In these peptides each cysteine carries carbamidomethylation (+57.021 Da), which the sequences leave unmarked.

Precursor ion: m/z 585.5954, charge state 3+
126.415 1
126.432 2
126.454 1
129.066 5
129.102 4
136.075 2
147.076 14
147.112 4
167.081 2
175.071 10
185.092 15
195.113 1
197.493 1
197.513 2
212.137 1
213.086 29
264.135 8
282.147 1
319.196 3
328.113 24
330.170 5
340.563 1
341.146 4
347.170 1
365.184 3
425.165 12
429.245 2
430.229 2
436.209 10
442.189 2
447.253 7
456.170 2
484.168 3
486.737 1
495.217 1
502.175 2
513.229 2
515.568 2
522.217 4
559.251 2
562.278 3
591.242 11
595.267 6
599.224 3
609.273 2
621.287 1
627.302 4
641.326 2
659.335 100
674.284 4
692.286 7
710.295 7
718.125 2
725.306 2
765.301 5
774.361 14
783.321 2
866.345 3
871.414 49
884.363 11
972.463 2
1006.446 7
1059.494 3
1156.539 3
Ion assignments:
y1 +K: 147.112
y3 +TA: 319.196
y4 +Q: 447.253
y5 +D: 562.278
y6 +P: 659.335
y6^2+: 330.170
y7 +D: 774.361
y8 +P: 871.414
y8^2+: 436.209
y9 +T: 972.463
y9^2+: 486.737
y10 +S: 1059.494
y11 +P: 1156.539
y12^2+ +P: 627.302
y14^3+ +DD: 495.217
b2 +SS: 175.071
b5 +PDD: 502.175
b6 +P: 599.224
b8 +PS: 783.321
b9 +T: 884.363
y1-H2O: 129.102
y4-H2O: 429.245
y4-NH3: 430.229
y6-H2O: 641.326
b5-H2O: 484.168
b8-H2O: 765.301
b9-H2O: 866.345
a2: 147.076
internal SP-H2O: 167.081
internal SP: 185.092
internal PP: 195.113
internal PD: 213.086
internal PDD: 328.113
internal PDQ: 341.146
internal PDDP: 425.165
internal PDQT: 442.189
internal DPDQ: 456.170
internal PDQTA: 513.229
internal PDDPP: 522.217
internal PPSTPD: 595.267
Interpretation: SSPDDPPSTPDPDQTAK (99%)
Mods: none | Molecular formula: C72H111N19O32 | Calculated monoisotopic mass: 1753.7643 Da | Intensity explained: 83% | Bond coverage: 13 of 16 | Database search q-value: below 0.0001 | Protein: Thiaminase-2/PQQC domain-containing protein (SMACR_01058, A0A8S8ZRV8) | Location: 229-245

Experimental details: Sample organism: Sordaria macrospora. Sample conditions: strain: R19027 (wild type); genotype: wild type; genome: PRJNA391581; material: mycelium; time: 7 days; medium: BMM liquid medium; method: trypsin digestion, pH 8. Proteolysis was carried out with trypsin.